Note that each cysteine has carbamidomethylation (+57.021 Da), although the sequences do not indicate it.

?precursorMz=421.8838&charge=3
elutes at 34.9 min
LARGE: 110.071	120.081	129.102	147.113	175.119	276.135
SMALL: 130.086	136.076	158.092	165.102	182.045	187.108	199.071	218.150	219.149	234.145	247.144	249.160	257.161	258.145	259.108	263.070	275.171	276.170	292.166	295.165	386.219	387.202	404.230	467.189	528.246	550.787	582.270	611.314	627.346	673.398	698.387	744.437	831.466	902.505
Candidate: VDM(ox)ASAEQIRK
Confidence: 99%
Formula: C51H90N16O19S | Theoretical neutral mass: 1262.6289 Da | Error: +0.5 ppm | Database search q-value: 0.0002 | Order not shown by the fragments: V1-M3, E7-R10
Matched peaks: y1 = 147.11, y5 = 673.40, y6 = 744.44, y7 = 831.47, y8 = 902.51, y1-H2O = 129.10, y1-NH3 = 130.09, a2 = 187.11

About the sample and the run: Proteins were proteolysed with trypsin. The mass spectrometer used was Orbitrap Exploris 480, with HCD as the fragmentation method.